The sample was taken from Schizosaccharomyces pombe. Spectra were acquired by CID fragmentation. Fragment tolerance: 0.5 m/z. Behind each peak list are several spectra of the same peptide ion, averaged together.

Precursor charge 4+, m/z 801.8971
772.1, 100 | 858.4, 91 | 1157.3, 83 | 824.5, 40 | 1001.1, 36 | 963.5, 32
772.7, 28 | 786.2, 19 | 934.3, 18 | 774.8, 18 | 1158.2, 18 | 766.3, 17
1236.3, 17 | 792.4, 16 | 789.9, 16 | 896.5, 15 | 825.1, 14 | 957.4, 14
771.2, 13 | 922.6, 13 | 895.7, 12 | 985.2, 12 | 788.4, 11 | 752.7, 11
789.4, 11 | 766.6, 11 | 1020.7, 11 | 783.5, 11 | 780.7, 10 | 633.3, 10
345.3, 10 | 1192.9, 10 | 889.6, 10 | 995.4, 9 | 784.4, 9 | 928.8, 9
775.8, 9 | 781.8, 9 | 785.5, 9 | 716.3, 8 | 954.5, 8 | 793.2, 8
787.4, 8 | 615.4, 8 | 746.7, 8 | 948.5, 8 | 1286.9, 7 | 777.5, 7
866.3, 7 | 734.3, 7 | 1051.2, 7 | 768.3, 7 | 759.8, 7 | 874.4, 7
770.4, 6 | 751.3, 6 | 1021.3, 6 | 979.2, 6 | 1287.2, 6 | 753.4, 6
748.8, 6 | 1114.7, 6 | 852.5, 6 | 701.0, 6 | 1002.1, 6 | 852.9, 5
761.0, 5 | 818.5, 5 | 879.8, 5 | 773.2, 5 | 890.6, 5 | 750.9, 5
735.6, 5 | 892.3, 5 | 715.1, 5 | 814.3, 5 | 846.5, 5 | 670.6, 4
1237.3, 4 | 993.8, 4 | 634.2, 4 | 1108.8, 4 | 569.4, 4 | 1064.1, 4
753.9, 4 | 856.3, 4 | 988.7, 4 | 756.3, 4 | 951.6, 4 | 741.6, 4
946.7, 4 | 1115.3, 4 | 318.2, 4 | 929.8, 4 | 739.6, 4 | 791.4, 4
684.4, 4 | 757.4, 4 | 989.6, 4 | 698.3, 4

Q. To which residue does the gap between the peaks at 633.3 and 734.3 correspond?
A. The spacing comes out at 101.0. That corresponds to threonine (T), residue mass 101.0.

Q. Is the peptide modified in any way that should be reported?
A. Yes. To report: oxidation on M2 and carbamidomethylation on C20.

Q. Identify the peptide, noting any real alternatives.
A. GM[Oxidation]LSDLTSAPDGSIILLHAC[Carbamidomethyl]AHNPTGVDPTK [0.99]

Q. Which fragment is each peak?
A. 345.3 y3; 814.3 y8; 922.6 y17^2; 979.2 y18^2; 1051.2 y20^2; 1108.8 y21^2; 1157.3 y22^2; 772.1 y22^3; 1192.9 y23^2; 1236.3 y24^2; 824.5 y24^3; 858.4 y25^3; 934.3 y27^3; 963.5 y28^3; 1001.1 y29^3; 318.2 b3; 633.3 b6; 734.3 b7; 892.3 b9; 716.3 b7-18; 874.4 b9-18; 634.2 b6 M+1

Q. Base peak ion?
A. m/z 772.1: y22^3, the last 22 residues (PDGSIILLHACAHNPTGVDPTK), charge 3+.

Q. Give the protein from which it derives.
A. Aspartate aminotransferase, mitochondrial (SPBC725.01, O94320), residues 198 to 228.